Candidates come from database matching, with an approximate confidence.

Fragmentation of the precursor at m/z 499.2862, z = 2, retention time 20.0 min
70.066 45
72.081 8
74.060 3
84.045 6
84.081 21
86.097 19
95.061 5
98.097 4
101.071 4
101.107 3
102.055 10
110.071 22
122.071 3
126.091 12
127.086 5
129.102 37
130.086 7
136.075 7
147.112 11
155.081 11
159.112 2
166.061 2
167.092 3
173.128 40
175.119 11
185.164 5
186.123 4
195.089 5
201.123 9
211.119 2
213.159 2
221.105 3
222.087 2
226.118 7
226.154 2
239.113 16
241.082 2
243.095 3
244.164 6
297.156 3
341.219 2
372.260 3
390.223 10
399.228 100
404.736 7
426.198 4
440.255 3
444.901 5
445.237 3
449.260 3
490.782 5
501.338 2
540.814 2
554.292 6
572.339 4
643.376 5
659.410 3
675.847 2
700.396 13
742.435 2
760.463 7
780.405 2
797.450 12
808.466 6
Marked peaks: y1 +K (147.112); y2 +P (244.164); y3 +K (372.260); y5 +AE (572.339); y6 +A (643.376); y7 +G (700.396); y8 +P (797.450); y8 2+ (399.228); b2 +SI (201.123); y1-H2O (129.102); y1-NH3 (130.086); y2-H2O (226.154); y8-H2O 2+ (390.223); a2 (173.128); int(PG-CO) (127.086); int(PG) (155.081); int(PGA) (226.118); int(PGAA) (297.156); int(PGAAE) (426.198); int(PGAAEK) (554.292); imm(P) (70.066); imm(E-H2O) (84.045); imm(K-NH3) (84.081); imm(L/I) (86.097); imm(K) (101.107); imm(E) (102.055)
Best hit: SIPGAAEKPK - 99%
Mods: none
Molecular formula: C44H76N12O14
Taxon: Homo sapiens
Precursor neutral mass: 996.558 Da

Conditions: The sample derives from Homo sapiens. Experimental condition: strain: K562; treatment: none (nuclear proteome); extract: nuclear extract, FASP digest; method: label-free, SAX fractionation; fraction: SAX pH 11. Proteins were cut into peptides with trypsin. Fragmentation mode: HCD.